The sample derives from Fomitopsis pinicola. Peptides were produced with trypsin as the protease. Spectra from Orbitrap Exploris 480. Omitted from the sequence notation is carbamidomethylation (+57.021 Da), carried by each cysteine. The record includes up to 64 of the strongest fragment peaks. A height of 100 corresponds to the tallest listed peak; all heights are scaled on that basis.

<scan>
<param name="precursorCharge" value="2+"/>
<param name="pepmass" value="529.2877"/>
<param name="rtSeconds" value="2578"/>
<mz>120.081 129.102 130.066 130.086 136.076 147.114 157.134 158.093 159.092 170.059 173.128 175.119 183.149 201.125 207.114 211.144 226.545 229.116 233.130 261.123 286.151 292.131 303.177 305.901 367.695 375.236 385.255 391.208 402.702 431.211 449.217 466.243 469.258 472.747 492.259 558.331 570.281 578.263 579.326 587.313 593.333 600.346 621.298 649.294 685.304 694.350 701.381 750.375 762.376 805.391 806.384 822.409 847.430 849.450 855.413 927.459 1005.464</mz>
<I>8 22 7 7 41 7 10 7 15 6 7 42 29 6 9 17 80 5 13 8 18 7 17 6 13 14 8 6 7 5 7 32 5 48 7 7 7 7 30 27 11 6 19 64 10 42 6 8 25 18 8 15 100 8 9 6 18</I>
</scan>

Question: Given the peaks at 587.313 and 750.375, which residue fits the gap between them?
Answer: gap=163.062; residue=tyrosine (Y); residue mass=163.063

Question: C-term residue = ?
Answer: Arginine, R.

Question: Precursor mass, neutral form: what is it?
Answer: The m/z less the proton mass (1.00728), all multiplied by 2, is 1056.561 Da.

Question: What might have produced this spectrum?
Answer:
1) LPPYPDVTR	99%

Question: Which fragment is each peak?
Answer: 136.08 -> imm Y, 158.09 -> y1-NH3, 175.12 -> y1, 183.15 -> a2, 211.14 -> b2, 375.24 -> y3, 472.75 -> y8^2, 570.28 -> y5-NH3, 587.31 -> y5, 750.38 -> y6, 847.43 -> y7, 927.46 -> y8-NH3
Another precursor seems to contribute: AYREEIQDLYQR, 3+, precursor 528.60. Ions: 303.18 -> y2, 391.21 -> b3, 466.24 -> y3, 579.33 -> y4, 649.29 -> b5, 694.35 -> y5, 762.38 -> b6, 822.41 -> y6, 1005.46 -> b8